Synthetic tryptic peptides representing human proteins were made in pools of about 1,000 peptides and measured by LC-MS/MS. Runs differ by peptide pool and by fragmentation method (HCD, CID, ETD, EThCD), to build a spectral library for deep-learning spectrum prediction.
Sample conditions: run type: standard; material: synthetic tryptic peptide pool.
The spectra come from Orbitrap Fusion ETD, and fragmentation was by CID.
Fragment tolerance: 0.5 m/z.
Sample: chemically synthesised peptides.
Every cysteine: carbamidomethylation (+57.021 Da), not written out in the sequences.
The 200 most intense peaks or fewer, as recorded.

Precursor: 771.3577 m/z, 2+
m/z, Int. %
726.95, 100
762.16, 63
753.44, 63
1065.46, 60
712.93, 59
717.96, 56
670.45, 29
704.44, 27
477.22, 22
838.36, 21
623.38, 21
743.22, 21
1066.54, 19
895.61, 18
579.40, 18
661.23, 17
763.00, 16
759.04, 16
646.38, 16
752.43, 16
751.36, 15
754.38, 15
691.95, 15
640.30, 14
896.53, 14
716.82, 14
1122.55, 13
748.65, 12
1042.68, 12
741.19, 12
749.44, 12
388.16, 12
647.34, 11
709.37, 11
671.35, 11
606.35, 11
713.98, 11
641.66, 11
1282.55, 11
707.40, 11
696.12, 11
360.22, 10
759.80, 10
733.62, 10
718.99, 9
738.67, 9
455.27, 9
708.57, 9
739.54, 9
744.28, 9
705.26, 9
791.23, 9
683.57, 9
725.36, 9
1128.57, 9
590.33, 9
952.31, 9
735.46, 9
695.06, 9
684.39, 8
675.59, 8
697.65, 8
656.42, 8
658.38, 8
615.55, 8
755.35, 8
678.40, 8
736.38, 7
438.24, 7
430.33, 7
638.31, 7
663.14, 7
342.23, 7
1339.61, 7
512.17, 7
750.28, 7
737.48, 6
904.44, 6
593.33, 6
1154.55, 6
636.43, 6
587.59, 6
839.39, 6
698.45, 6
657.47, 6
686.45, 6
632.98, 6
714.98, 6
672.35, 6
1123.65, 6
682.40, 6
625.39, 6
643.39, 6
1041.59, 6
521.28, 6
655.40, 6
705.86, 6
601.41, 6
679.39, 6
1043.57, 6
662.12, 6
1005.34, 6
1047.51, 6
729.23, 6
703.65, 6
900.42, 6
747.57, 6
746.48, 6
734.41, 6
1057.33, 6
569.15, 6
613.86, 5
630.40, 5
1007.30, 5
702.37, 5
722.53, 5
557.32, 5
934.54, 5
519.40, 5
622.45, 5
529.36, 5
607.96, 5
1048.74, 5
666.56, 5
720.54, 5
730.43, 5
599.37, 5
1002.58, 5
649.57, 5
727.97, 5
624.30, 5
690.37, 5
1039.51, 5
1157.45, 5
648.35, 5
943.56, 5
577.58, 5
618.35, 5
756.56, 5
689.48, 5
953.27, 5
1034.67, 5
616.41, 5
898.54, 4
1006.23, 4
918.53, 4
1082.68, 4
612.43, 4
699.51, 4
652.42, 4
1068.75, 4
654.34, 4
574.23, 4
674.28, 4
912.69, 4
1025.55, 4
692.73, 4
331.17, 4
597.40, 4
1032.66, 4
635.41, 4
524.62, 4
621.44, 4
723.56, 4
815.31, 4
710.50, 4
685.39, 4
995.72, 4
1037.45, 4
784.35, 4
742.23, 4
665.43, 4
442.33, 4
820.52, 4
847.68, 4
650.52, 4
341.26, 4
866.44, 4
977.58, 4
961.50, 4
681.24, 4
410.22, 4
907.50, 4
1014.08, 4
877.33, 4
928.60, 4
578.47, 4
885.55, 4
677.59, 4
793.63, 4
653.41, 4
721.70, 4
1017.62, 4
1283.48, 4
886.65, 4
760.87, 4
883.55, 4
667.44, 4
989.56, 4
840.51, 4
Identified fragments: 726.95 is b14 2+, 762.16 is parent-H2O 2+, 1065.46 is b10, 717.96 is b14-H2O 2+, 704.44 is y8, 477.22 is y5, 838.36 is b7, 1066.54 is b10 13C, 646.38 is y13 2+, 751.36 is b6, 1122.55 is b11, 647.34 is y7, 1282.55 is b12, 705.26 is y8 13C, 1128.57 is y12, 590.33 is y6, 638.31 is b5, 1339.61 is b13, 904.44 is y10, 839.39 is b7 13C, 1123.65 is b11 13C, 1041.59 is y11, 1047.51 is b10-H2O, 648.35 is y7 13C, 1283.48 is b12 13C
Suggested sequence: SYYSHLSGGLGCGLA
Estimated confidence: 99%
Chemical formula: C67H100N18O22S
Precursor mass error: +1.8 ppm
Observed mass: 1540.701 Da
Specificity: one end was not made by the enzyme